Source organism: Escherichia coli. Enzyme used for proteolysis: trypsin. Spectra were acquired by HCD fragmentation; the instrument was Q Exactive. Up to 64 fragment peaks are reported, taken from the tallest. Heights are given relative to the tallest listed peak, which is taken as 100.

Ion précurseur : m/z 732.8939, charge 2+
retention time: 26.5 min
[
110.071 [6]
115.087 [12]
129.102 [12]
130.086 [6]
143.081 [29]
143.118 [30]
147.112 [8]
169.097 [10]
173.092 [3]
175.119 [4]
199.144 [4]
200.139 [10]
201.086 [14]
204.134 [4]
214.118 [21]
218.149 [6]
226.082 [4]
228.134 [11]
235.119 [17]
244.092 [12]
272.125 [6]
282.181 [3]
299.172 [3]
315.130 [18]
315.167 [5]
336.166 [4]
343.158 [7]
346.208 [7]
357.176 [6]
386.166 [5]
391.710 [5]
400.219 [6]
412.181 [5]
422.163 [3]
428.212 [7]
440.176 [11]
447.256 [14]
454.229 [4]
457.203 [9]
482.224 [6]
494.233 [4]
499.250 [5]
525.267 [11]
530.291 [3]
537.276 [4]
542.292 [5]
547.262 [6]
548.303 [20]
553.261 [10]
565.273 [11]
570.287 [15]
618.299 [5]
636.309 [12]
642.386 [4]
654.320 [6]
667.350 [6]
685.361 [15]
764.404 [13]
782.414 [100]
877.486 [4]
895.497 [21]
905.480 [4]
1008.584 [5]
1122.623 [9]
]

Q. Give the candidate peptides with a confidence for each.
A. AAAENIIPHTTGAAK
Posterior probability: 0.99

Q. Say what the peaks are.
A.
- imm H, 110.071
- a2, 115.087
- y1-H2O, 129.102
- y1-NH3, 130.086
- b2, 143.081
- y1, 147.112
- int(AE-CO), 173.092
- y2-H2O, 200.139
- int(AE), 201.086
- b3, 214.118
- y2, 218.149
- int(EN-H2O), 226.082
- int(NI), 228.134
- int(PH), 235.119
- int(EN), 244.092
- int(AAE), 272.125
- int(AEN), 315.130
- a4, 315.167
- int(PHT), 336.166
- b4, 343.158
- y4, 346.208
- int(ENI), 357.176
- int(AAEN), 386.166
- y8^2+, 391.710
- int(AENI), 428.212
- b5-NH3, 440.176
- y5, 447.256
- b5, 457.203
- int(PHTTG), 494.233
- y6-H2O, 530.291
- a6, 542.292
- y6, 548.303
- b6-NH3, 553.261
- int(PHTTGA), 565.273
- b6, 570.287
- y7-H2O, 667.350
- y7, 685.361
- y8-H2O, 764.404
- y8, 782.414
- y9-H2O, 877.486
- y9, 895.497
- y10, 1008.584
- y11, 1122.623

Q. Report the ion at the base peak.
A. Identity of m/z 782.414: y8 - the last 8 residues (PHTTGAAK), charge 1+.

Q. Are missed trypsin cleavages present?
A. No missed sites.